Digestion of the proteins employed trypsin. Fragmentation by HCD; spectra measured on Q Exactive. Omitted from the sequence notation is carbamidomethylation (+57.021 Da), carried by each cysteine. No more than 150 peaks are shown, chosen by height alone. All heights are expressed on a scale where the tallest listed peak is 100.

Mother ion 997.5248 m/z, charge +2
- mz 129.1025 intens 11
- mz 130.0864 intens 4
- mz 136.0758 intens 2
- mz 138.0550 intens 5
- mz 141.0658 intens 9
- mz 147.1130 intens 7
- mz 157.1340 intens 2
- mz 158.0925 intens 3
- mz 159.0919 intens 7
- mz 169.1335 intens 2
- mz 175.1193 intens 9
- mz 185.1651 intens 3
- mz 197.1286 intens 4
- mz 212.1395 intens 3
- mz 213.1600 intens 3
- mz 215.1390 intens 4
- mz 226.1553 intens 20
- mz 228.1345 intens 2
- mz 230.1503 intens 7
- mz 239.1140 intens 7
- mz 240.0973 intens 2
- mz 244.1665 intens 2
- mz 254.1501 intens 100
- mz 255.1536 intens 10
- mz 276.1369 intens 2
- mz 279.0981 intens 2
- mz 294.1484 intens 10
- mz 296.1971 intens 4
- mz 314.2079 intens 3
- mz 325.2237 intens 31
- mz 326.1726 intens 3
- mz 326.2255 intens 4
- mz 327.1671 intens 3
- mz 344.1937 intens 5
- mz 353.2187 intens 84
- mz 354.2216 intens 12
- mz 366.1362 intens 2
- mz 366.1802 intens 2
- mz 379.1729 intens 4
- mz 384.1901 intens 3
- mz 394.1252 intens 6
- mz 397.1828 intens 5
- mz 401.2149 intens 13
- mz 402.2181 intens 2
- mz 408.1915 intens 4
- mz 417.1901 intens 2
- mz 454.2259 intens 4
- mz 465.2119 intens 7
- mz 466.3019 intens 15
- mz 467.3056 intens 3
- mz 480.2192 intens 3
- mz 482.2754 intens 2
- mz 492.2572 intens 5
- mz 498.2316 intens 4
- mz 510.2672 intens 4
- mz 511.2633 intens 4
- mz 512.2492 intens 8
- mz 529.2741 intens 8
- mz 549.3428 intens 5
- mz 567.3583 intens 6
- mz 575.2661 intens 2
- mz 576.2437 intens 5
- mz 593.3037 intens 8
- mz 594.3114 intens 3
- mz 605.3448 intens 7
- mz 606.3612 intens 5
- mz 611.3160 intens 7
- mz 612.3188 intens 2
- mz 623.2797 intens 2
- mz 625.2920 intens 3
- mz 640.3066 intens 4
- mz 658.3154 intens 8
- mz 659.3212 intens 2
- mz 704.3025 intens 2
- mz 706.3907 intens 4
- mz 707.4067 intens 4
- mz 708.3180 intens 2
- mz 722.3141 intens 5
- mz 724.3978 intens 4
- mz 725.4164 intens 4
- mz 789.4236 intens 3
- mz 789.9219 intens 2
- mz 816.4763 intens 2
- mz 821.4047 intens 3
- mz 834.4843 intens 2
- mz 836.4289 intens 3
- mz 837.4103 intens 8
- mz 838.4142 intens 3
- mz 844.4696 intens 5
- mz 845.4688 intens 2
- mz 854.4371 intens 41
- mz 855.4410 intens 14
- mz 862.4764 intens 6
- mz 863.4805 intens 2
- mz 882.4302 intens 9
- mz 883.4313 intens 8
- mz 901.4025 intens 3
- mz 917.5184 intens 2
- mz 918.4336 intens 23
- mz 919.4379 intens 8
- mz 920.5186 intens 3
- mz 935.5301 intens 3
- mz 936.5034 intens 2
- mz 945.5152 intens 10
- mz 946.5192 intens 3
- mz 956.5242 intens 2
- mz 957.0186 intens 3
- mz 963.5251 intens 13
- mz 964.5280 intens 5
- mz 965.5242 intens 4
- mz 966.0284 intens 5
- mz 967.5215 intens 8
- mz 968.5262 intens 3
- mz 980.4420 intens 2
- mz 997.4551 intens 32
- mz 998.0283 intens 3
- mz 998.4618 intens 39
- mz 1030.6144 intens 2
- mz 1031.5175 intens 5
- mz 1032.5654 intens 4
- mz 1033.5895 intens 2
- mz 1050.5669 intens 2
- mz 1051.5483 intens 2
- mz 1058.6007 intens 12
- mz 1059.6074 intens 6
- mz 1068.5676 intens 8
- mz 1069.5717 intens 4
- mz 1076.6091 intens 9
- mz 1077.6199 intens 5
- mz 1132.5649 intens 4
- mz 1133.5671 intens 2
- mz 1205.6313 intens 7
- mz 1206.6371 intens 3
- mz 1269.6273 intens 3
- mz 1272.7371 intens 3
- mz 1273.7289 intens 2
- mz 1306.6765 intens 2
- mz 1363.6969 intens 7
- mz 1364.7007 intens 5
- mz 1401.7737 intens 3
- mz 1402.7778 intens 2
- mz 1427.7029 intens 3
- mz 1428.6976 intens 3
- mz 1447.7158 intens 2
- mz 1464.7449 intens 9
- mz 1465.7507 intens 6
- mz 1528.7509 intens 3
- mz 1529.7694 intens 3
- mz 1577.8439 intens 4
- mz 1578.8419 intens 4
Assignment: [Delta:H(2)C(2)]-GGIVLTGTHTLPVEQGNM[Oxidation]K [good]
PTMs: an acetaldehyde adduct on the N-terminus and oxidation on M18
Calculated monoisotopic mass: 1993.0303 Da
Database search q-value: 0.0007
Measured neutral mass: 1993.035 Da
Order not shown by the fragments: G1-G2, G7-T8, P12-V13
Ions assigned: y(1) = 147.1130 | y(2) = 294.1484 | y(3) = 408.1915 | y(4) = 465.2119 | y(6) = 722.3141 | y(8) = 918.4336 | y(9) = 1031.5175 | y(10) = 1132.5649 | y(11) = 1269.6273 | y(13) = 1427.7029 | y(14) = 1528.7509 | b(2) = 141.0658 | b(3) = 254.1501 | b(4) = 353.2187 | b(5) = 466.3019 | b(8) = 725.4164 | b(9) = 862.4764 | b(10) = 963.5251 | b(11) = 1076.6091 | b(13) = 1272.7371 | b(14) = 1401.7737 | y(1)-H2O = 129.1025 | y(1)-NH3 = 130.0864 | y(2)-CH4SO = 230.1503 | y(2)-H2O = 276.1369 | y(3)-CH4SO = 344.1937 | y(4)-CH4SO = 401.2149 | y(5)-CH4SO = 529.2741 | y(5)-NH3 = 576.2437 | y(6)-CH4SO = 658.3154 | y(6)-H2O = 704.3025 | y(8)-CH4SO = 854.4371 | y(8)-NH3 = 901.4025 | y(9)-CH4SO = 967.5215 | y(10)-CH4SO = 1068.5676 | y(11)-CH4SO = 1205.6313 | y(12)-CH4SO = 1306.6765 | y(13)-CH4SO = 1363.6969 | y(14)-CH4SO = 1464.7449 | b(6)-H2O = 549.3428 | b(7)-H2O = 606.3612 | b(8)-H2O = 707.4067 | b(9)-H2O = 844.4696 | b(10)-H2O = 945.5152 | b(11)-H2O = 1058.6007 | a(3) = 226.1553 | a(4) = 325.2237 | a(9) = 834.4843 | a(10) = 935.5301 | precursor-CH4SO^2 = 965.5242 | internal PV-CO = 169.1335 | internal IV-CO = 185.1651 | internal PV = 197.1286 | internal IV = 213.1600 | internal LT = 215.1390 | internal TH = 239.1140 | internal VLT-H2O = 296.1971 | internal VLT = 314.2079 | internal PVE = 326.1726 | internal TGTH = 397.1828 | internal PVEQGN = 625.2920 | b(3) 13C = 255.1536 | a(4) 13C = 326.2255 | b(4) 13C = 354.2216 | y(4)-CH4SO 13C = 402.2181 | b(5) 13C = 467.3056 | y(6)-CH4SO 13C = 659.3212 | b(9)-H2O 13C = 845.4688 | y(8)-CH4SO 13C = 855.4410 | b(9) 13C = 863.4805 | y(8) 13C = 919.4379 | b(10)-H2O 13C = 946.5192 | b(10) 13C = 964.5280 | precursor-CH4SO^2 13C = 966.0284 | y(9)-CH4SO 13C = 968.5262 | b(11)-H2O 13C = 1059.6074 | y(10)-CH4SO 13C = 1069.5717 | b(11) 13C = 1077.6199 | y(10) 13C = 1133.5671 | y(11)-CH4SO 13C = 1206.6371 | y(13)-CH4SO 13C = 1364.7007 | b(14) 13C = 1402.7778 | y(13) 13C = 1428.6976 | y(14)-CH4SO 13C = 1465.7507